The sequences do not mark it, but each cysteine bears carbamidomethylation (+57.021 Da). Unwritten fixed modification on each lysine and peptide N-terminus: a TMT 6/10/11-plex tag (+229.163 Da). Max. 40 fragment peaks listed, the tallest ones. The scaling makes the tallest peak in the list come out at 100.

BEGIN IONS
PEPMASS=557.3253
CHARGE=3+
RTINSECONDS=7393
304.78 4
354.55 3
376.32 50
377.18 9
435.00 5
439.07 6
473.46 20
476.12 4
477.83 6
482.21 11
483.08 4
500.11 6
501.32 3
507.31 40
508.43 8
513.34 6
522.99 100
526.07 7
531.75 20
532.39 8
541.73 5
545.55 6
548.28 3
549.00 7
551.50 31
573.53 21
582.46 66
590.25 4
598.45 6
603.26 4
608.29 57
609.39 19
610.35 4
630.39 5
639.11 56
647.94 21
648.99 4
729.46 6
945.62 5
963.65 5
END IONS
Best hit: TAVIDFSVTMK - 99%
Molecular formula: C70[13C]8H130N14[15N]2O21S | Intensity explained: 84% | Cleavages seen: 5 of 10 | Protein match: Dynein heavy chain 8 (PAPYR_5947, A0ABQ8ULL9) | Residues: 3330-3340 | Precursor neutral mass: 1668.954 Da | Stretches of unproven order: T1-D5, F6-S7
Matched peaks: 304.78: y3++, 376.32: y1, 377.18: y1 iso1, 473.46: b7-H2O++ or a3, 482.21: b7++, 507.31: y2, 508.43: y2 iso1, 522.99: b8-H2O++, 531.75: b8++, 551.50: precursor-H2O+++, 573.53: b9-H2O++, 582.46: b9++, 608.29: y3, 609.39: y3 iso1, 639.11: b10-H2O++, 647.94: b10++, 729.46: b5, 945.62: b7-H2O, 963.65: b7

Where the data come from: The sample derives from Paratrimastix pyriformis. Sample conditions: material: cells; tmt channels: differential centrifugation subcellular fractions (LOPIT). Protease: trypsin. For these measurements the instrument was Orbitrap Fusion and fragmentation was done by CID. The fragment scans are low resolution (about ±0.5 m/z).